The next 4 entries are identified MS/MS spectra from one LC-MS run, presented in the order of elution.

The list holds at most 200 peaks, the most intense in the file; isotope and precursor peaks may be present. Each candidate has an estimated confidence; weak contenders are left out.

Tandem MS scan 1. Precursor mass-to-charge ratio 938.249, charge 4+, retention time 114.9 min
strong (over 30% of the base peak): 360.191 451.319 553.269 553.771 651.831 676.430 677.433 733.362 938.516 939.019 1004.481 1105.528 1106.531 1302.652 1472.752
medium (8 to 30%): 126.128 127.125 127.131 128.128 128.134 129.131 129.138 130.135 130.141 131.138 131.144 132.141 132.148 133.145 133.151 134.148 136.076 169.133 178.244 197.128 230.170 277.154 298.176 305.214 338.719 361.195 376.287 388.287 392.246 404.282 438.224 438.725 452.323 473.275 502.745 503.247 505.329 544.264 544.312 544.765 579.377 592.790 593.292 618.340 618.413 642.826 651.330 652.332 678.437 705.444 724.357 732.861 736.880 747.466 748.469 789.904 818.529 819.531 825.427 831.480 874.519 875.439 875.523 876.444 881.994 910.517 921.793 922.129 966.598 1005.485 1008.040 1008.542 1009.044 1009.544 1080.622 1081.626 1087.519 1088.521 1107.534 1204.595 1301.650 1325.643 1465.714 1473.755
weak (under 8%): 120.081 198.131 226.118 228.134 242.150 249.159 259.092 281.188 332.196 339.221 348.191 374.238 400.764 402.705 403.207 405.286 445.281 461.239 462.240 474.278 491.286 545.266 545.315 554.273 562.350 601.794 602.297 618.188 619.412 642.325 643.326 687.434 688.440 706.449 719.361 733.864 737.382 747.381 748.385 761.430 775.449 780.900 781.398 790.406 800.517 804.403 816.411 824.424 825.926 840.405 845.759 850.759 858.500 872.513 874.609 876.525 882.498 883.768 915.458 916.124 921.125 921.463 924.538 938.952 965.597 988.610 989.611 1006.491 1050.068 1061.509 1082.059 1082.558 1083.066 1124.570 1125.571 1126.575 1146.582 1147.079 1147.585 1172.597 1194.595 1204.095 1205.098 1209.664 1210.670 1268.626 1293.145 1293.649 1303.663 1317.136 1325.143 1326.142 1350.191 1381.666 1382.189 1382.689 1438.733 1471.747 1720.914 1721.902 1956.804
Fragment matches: 451.319 = y1 +K[TMTpro]; 579.377 = y2 +Q; 676.430 = y3 +P; 338.719 = y3^2+; 747.466 = y4 +A; 374.238 = y4^2+; 875.523 = y5 +Q; 988.610 = y6 +I; 505.329 = b2 +[TMTpro]-TV; 618.413 = b3 +L; 705.444 = b4 +S; 818.529 = b5 +L; 965.597 = b6 +F; 1080.622 = b7 +D; 1209.664 = b8 +E; 1008.040 = b12^2+; 562.350 = y2-17; 858.500 = y5-17; 687.434 = b4-18; 800.517 = b5-18; 1194.595 = b15-18^2+; 348.191 = int. SLF; 120.081 = F immonium; 305.214 = cleaved tag; 126.128 = reporter; 127.125 = reporter; 127.131 = reporter; 128.128 = reporter; 128.134 = reporter; 129.131 = reporter; 129.138 = reporter; 130.135 = reporter; 130.141 = reporter; 131.138 = reporter; 131.144 = reporter; 132.141 = reporter; 132.148 = reporter; 133.145 = reporter; 133.151 = reporter; 134.148 = reporter; 339.221 = y3^2+ isotope; 452.323 = y1 isotope; 619.412 = b3 isotope; 677.433 = y3 isotope; 678.437 = y3 2nd isotope; 688.440 = b4-18 isotope; 706.449 = b4 isotope; 748.469 = y4 isotope; 819.531 = b5 isotope; 876.525 = y5 isotope; 966.598 = b6 isotope; 989.611 = y6 isotope; 1008.542 = b12^2+ isotope; 1009.044 = b12^2+ 2nd isotope; 1009.544 = b12^2+ 3rd isotope; 1081.626 = b7 isotope; 1210.670 = b8 isotope
Peptide call: [TMTpro]-TVLSLFDEEEDK[TMTpro]M[Oxidation]EDQNIIQAPQK[TMTpro] isolated at M+1 (strong) / [TMTpro]-TVLSLFDEEEDK[TMTpro]M[Oxidation]EDQN[Deamidated]IIQAPQK[TMTpro] (very weak)
The extra dalton could be deamidation or an isotope peak.
Share of listed intensity explained: 31%

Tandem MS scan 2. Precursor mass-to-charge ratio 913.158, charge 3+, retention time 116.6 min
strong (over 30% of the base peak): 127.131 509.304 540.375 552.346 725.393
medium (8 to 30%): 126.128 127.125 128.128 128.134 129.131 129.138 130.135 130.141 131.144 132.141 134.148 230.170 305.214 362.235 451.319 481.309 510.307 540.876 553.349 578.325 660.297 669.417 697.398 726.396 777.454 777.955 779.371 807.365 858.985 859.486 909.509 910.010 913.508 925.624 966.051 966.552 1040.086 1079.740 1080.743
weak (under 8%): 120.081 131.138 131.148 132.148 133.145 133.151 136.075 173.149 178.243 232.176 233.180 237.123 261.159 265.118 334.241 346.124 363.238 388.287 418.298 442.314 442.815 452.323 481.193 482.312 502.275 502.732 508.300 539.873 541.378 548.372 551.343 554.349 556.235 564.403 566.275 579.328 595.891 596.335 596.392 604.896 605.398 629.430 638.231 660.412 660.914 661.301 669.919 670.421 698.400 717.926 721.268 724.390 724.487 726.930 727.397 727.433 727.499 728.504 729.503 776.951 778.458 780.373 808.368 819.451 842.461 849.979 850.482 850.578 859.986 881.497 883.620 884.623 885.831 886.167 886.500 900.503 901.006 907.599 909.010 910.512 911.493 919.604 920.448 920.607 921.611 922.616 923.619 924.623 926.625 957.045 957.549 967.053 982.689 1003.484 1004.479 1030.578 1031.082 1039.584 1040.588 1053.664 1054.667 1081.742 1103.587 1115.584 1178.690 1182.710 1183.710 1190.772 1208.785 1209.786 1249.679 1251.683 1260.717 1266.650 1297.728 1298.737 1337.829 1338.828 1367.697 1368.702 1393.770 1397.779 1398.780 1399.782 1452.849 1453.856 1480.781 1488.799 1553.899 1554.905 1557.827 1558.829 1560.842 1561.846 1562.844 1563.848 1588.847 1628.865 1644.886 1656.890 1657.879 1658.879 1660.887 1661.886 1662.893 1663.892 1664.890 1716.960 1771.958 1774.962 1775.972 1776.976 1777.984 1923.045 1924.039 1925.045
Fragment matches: 451.319 = y1 +K[TMTpro]; 883.620 = y2 +K[TMTpro]; 442.314 = y2^2+; 982.689 = y3 +V; 1079.740 = y4 +P; 540.375 = y4^2+; 1208.785 = y5 +E; 604.896 = y5^2+; 1337.829 = y6 +E; 669.417 = y6^2+; 1452.849 = y7 +D; 726.930 = y7^2+; 1553.899 = y8 +T; 777.454 = y8^2+; 1716.960 = y9 +Y; 858.985 = y9^2+; 909.509 = y10^2+ +T; 966.051 = y11^2+ +I; 1039.584 = y12^2+ +F; 362.235 = b1 +[TMTpro]-G; 509.304 = b2 +F; 660.297 = b3 +C[Trioxidation]; 807.365 = b4 +F; 920.448 = b5 +I; 1190.772 = y5-18; 595.891 = y5-18^2+; 660.412 = y6-18^2+; 717.926 = y7-18^2+; 849.979 = y9-18^2+; 900.503 = y10-18^2+; 957.045 = y11-18^2+; 1030.578 = y12-18^2+; 1003.484 = b6-18; 334.241 = a1; 481.309 = a2; 779.371 = a4; 237.123 = int. TY-28; 261.159 = int. FI; 265.118 = int. TY; 346.124 = int. TDE; 481.193 = int. TYTD; 629.430 = int. PVK[TMTpro]; 120.081 = F immonium; 136.075 = Y immonium; 305.214 = cleaved tag; 126.128 = reporter; 127.125 = reporter; 127.131 = reporter; 128.128 = reporter; 128.134 = reporter; 129.131 = reporter; 129.138 = reporter; 130.135 = reporter; 130.141 = reporter; 131.138 = reporter; 131.144 = reporter; 131.148 = reporter; 132.141 = reporter; 132.148 = reporter; 133.145 = reporter; 133.151 = reporter; 134.148 = reporter; 363.238 = b1 isotope; 442.815 = y2^2+ isotope; 452.323 = y1 isotope; 482.312 = a2 isotope; 510.307 = b2 isotope; 540.876 = y4^2+ isotope; 541.378 = y4^2+ 2nd isotope; 596.392 = y5-18^2+ isotope; 605.398 = y5^2+ isotope; 660.914 = y6-18^2+ isotope; 661.301 = b3 isotope; 669.919 = y6^2+ isotope; 670.421 = y6^2+ 2nd isotope; 727.433 = y7^2+ isotope; 777.955 = y8^2+ isotope; 778.458 = y8^2+ 2nd isotope; 780.373 = a4 isotope; 808.368 = b4 isotope; 850.482 = y9-18^2+ isotope; 859.486 = y9^2+ isotope; 859.986 = y9^2+ 2nd isotope; 884.623 = y2 isotope; 901.006 = y10-18^2+ isotope; 910.010 = y10^2+ isotope; 910.512 = y10^2+ 2nd isotope; 957.549 = y11-18^2+ isotope; 966.552 = y11^2+ isotope; 967.053 = y11^2+ 2nd isotope; 1004.479 = b6-18 isotope; 1031.082 = y12-18^2+ isotope; 1040.086 = y12^2+ isotope; 1040.588 = y12^2+ 2nd isotope; 1080.743 = y4 isotope; 1081.742 = y4 2nd isotope; 1209.786 = y5 isotope; 1338.828 = y6 isotope; 1453.856 = y7 isotope; 1554.905 = y8 isotope
Peptide call: [TMTpro]-GFC[Trioxidation]FITYTDEEPVK[TMTpro]K[TMTpro] (strong)
Share of listed intensity explained: 64%

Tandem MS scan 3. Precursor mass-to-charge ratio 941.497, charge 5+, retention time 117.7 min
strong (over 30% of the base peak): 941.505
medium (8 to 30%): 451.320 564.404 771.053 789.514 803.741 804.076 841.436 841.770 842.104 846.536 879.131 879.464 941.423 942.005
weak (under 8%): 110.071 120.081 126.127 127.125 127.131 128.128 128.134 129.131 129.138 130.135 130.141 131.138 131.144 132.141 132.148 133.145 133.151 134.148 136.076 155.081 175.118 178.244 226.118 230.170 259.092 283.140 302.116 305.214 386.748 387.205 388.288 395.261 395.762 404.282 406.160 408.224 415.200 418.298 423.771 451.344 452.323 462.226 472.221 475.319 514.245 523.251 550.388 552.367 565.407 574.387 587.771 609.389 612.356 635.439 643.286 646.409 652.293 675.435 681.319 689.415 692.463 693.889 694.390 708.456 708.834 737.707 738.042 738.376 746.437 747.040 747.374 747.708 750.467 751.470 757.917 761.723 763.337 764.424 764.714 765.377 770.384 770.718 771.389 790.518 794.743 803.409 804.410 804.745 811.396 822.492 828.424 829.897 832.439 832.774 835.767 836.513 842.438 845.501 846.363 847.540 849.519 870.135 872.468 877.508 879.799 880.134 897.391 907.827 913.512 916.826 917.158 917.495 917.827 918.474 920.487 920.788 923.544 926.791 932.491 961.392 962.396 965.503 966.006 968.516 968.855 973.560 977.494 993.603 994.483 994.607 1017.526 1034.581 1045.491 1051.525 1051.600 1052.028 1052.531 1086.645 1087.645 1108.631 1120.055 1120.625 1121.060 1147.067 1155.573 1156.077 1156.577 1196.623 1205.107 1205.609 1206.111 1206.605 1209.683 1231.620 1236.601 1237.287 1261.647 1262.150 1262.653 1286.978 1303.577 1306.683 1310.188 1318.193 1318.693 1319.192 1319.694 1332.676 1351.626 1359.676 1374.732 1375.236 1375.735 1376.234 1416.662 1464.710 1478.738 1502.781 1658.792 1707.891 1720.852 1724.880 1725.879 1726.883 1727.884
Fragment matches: 451.320 = y1 +K[TMTpro]; 564.404 = y2 +L; 692.463 = y3 +Q; 789.514 = y4 +P; 395.261 = y4^2+; 846.536 = y5 +G; 423.771 = y5^2+; 993.603 = y6 +F; 1108.631 = y7 +D; 1209.683 = y8 +T; 977.494 = y16^2+; 404.282 = b1 +[TMTpro]-V; 475.319 = b2 +A; 574.387 = b3 +V; 689.415 = b4 +N[Deamidated]; 746.437 = b5 +G; 845.501 = b6 +V; 973.560 = b7 +Q; 1086.645 = b8 +L; 612.356 = b9^2+ +H; 693.889 = b10^2+ +Y; 757.917 = b11^2+ +Q; 872.468 = b13^2+ +QT; 965.503 = b15^2+ +GE; 1051.525 = b17^2+ +GD; 1120.055 = b18^2+ +H; 747.040 = b18^3+; 1155.573 = b19^2+ +A; 770.718 = b19^3+; 1205.107 = b20^2+ +V; 803.741 = b20^3+; 1261.647 = b21^2+ +L; 841.436 = b21^3+; 1318.193 = b22^2+ +L; 879.131 = b22^3+; 1374.732 = b23^2+ +L; 916.826 = b23^3+; 675.435 = y3-17; 386.748 = y4-17^2+; 1147.067 = b19-17^2+; 155.081 = int. PG; 226.118 = int. PQ; 283.140 = int. GPQ; 302.116 = int. PGM[Oxidation]; 415.200 = int. LPGM[Oxidation]; 472.221 = int. PGM[Oxidation]LG; 110.071 = H immonium; 120.081 = F immonium; 136.076 = Y immonium; 305.214 = cleaved tag; 126.127 = reporter; 127.125 = reporter; 127.131 = reporter; 128.128 = reporter; 128.134 = reporter; 129.131 = reporter; 129.138 = reporter; 130.135 = reporter; 130.141 = reporter; 131.138 = reporter; 131.144 = reporter; 132.141 = reporter; 132.148 = reporter; 133.145 = reporter; 133.151 = reporter; 134.148 = reporter; 395.762 = y4^2+ isotope; 452.323 = y1 isotope; 565.407 = y2 isotope; 694.390 = b10^2+ isotope; 747.374 = b18^3+ isotope; 747.708 = b18^3+ 2nd isotope; 771.053 = b19^3+ isotope; 771.389 = b19^3+ 2nd isotope; 790.518 = y4 isotope; 804.076 = b20^3+ isotope; 804.410 = b20^3+ 2nd isotope; 804.745 = b20^3+ 3rd isotope; 841.770 = b21^3+ isotope; 842.104 = b21^3+ 2nd isotope; 842.438 = b21^3+ 3rd isotope; 847.540 = y5 isotope; 879.464 = b22^3+ isotope; 879.799 = b22^3+ 2nd isotope; 880.134 = b22^3+ 3rd isotope; 917.158 = b23^3+ isotope; 917.495 = b23^3+ 2nd isotope; 917.827 = b23^3+ 3rd isotope; 966.006 = b15^2+ isotope; 994.607 = y6 isotope; 1052.028 = b17^2+ isotope; 1052.531 = b17^2+ 2nd isotope; 1087.645 = b8 isotope; 1156.077 = b19^2+ isotope; 1156.577 = b19^2+ 2nd isotope; 1205.609 = b20^2+ isotope; 1206.111 = b20^2+ 2nd isotope; 1206.605 = b20^2+ 3rd isotope; 1262.150 = b21^2+ isotope; 1262.653 = b21^2+ 2nd isotope; 1318.693 = b22^2+ isotope; 1319.192 = b22^2+ 2nd isotope; 1319.694 = b22^2+ 3rd isotope; 1375.236 = b23^2+ isotope; 1375.735 = b23^2+ 2nd isotope; 1376.234 = b23^2+ 3rd isotope
Peptide call: [TMTpro]-VAVN[Deamidated]GVQLHYQQTGEGDHAVLLLPGM[Oxidation]LGSGETDFGPQLK[TMTpro] isolated at M+2 (strong)
Share of listed intensity explained: 61%

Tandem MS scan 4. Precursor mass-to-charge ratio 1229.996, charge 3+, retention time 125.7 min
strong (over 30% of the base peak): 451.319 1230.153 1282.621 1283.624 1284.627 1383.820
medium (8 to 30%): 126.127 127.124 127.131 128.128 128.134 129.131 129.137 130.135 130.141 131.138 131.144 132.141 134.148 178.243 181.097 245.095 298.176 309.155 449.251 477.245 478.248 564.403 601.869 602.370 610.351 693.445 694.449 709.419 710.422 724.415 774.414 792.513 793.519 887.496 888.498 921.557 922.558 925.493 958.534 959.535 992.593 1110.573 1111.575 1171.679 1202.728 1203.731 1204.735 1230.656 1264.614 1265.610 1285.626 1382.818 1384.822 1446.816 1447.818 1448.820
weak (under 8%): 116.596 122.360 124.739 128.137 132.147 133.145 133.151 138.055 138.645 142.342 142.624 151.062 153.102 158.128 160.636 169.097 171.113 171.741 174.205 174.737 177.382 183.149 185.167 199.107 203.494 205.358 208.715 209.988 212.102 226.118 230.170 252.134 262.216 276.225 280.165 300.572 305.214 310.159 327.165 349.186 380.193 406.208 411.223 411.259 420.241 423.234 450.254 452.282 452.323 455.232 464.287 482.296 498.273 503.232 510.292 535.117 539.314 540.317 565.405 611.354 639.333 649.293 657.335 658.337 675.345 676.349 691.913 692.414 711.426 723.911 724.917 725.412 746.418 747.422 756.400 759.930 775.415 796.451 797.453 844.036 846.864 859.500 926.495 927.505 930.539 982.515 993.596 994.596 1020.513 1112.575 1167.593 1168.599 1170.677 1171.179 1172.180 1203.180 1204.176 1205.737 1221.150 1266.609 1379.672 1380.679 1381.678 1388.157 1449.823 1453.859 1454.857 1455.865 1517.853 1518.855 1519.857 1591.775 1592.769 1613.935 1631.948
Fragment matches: 451.319 = y1 +K[TMTpro]; 564.403 = y2 +L; 693.445 = y3 +E; 792.513 = y4 +V; 921.557 = y5 +E; 992.593 = y6 +A; 1202.728 = y8 +PL; 601.869 = y8^2+; 452.282 = b1 +[TMTpro]-F; 539.314 = b2 +S; 610.351 = b3 +A; 709.419 = b4 +V; 796.451 = b5 +S; 925.493 = b6 +E; 982.515 = b7 +G; 1110.573 = b8 +Q; 1167.593 = b9 +G; 1282.621 = b10 +D; 1379.672 = b11 +P; 1264.614 = b10-18; 169.097 = int. AP; 171.113 = int. AV; 181.097 = int. PT-18; 199.107 = int. PT; 212.102 = int. PGG; 252.134 = int. PPG; 280.165 = int. PTV-18; 298.176 = int. PTV; 309.155 = int. PPGG; 411.223 = int. PLAE; 411.259 = int. PTVL; 482.296 = int. PTVLA; 510.292 = int. PLAEV; 639.333 = int. PLAEVE; 305.214 = cleaved tag; 126.127 = reporter; 127.124 = reporter; 127.131 = reporter; 128.128 = reporter; 128.134 = reporter; 128.137 = reporter; 129.131 = reporter; 129.137 = reporter; 130.135 = reporter; 130.141 = reporter; 131.138 = reporter; 131.144 = reporter; 132.141 = reporter; 132.147 = reporter; 133.145 = reporter; 133.151 = reporter; 134.148 = reporter; 310.159 = int. PPGG isotope; 452.323 = y1 isotope; 540.317 = b2 isotope; 565.405 = y2 isotope; 602.370 = y8^2+ isotope; 611.354 = b3 isotope; 694.449 = y3 isotope; 710.422 = b4 isotope; 711.426 = b4 2nd isotope; 793.519 = y4 isotope; 797.453 = b5 isotope; 922.558 = y5 isotope; 926.495 = b6 isotope; 927.505 = b6 2nd isotope; 993.596 = y6 isotope; 994.596 = y6 2nd isotope; 1111.575 = b8 isotope; 1112.575 = b8 2nd isotope; 1168.599 = b9 isotope; 1203.731 = y8 isotope; 1204.735 = y8 2nd isotope; 1205.737 = y8 3rd isotope; 1265.610 = b10-18 isotope; 1266.609 = b10-18 2nd isotope; 1283.624 = b10 isotope; 1284.627 = b10 2nd isotope; 1285.626 = b10 3rd isotope; 1380.679 = b11 isotope; 1381.678 = b11 2nd isotope
Peptide call: [TMTpro]-FSAVSEGQGDPPGGLAPTVLAPMPLAEVELK[TMTpro] isolated at M+2 (strong)
Share of listed intensity explained: 60%

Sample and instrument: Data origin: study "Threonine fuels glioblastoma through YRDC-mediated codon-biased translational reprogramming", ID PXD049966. Sample source (organism): Homo sapiens. Conditions of this sample: strain: GSC456; material: glioblastoma stem cells; health: glioblastoma; fraction: 04. Digestion enzyme: trypsin. The instrument was Orbitrap Fusion Lumos, and the fragmentation method was HCD.